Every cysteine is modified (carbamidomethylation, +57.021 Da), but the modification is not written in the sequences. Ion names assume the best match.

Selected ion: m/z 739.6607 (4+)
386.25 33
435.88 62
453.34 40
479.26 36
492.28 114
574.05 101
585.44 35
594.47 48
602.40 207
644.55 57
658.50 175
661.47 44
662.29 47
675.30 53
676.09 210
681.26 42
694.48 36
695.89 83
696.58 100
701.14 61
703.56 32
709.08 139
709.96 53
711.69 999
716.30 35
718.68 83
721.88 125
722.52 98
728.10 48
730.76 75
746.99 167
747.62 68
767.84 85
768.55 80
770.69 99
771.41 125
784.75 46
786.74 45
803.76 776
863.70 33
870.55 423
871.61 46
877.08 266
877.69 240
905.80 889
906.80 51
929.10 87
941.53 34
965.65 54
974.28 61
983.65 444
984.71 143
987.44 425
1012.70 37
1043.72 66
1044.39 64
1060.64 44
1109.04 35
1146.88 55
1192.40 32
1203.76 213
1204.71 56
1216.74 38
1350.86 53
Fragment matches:
ion	m/z
b7 2+	435.88
b8 2+	492.28
b9 2+	574.05
b10 2+	602.40
b5	658.50
b11 2+	676.09
y13 2+	711.69
y14 2+	746.99
b13 2+	767.84
y7	770.69
b6	771.41
y15 2+	803.76
b7	870.55
b7 M+1	871.61
y16 2+	877.08
y17 2+	905.80
b8-H2O	965.65
b8	983.65
b8 M+1	984.71
y18 2+	987.44
y9	1012.70
y19 2+	1043.72
b9	1146.88
b10	1203.76
b10 M+1	1204.71
b11	1350.86
Best candidate: (carb)-EEAERLVIYGFLAPVVNELPIEGVKK
Reliability: 0.35
Next best: none in contention

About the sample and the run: This sample is of Bacillus subtilis subsp. subtilis str. 168 origin. The sample: strain: 168 trp+; material: cells; extract: Lys-C digest; method: LTQ Orbitrap Elite, CID. The spectra were recorded with CID fragmentation. Fragments were measured at unit resolution, so match them within 0.5 m/z.